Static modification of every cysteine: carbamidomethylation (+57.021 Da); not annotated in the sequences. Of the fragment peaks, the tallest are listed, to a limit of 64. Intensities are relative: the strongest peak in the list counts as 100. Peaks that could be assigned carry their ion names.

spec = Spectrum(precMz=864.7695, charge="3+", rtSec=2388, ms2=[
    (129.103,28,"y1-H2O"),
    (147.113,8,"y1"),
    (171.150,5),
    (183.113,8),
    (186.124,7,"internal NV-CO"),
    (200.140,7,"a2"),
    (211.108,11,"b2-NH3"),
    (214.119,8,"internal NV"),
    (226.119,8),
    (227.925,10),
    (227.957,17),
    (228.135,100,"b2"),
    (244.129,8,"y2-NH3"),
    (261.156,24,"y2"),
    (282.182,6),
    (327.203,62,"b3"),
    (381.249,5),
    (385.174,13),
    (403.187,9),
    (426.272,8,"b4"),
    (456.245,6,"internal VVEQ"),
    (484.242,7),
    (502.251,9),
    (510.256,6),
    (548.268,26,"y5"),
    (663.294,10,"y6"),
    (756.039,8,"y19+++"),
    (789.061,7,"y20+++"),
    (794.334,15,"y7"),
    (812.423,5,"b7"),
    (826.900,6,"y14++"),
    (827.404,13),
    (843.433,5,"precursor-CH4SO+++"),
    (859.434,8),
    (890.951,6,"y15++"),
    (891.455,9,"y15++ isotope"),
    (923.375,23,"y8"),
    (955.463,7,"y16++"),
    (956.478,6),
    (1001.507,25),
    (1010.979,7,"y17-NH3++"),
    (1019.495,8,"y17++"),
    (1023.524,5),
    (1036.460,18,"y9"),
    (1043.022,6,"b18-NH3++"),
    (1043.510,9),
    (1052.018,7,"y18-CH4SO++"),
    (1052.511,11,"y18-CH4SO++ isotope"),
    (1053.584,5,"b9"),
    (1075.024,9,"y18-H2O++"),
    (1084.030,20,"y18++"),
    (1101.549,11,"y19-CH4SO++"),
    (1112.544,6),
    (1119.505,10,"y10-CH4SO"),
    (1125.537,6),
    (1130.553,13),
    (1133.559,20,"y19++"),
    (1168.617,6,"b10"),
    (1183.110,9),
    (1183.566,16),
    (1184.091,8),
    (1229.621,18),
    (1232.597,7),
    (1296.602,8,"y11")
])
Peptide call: LNVVEQEKIDKLM(+15.99)IEMDGTENK
Match confidence: high, 99%
Next best: none
Mods: oxidation on M13
Elemental formula: C109H186N28O40S2
Calculated monoisotopic mass: 2591.2823 Da
Mass error: +1.7 ppm
Cleavages seen: 17 of 21
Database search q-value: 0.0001
Measured neutral mass: 2591.287 Da
Residues the ladder does not order: L1-N2, L12-M13, G18-E20

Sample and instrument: Organisms in this study: Mus musculus and Heterocephalus glaber. Conditions of this sample: extract: in-gel tryptic digest. Proteolysis: trypsin. The measurements used Orbitrap Exploris 480 as the mass spectrometer and HCD for fragmentation.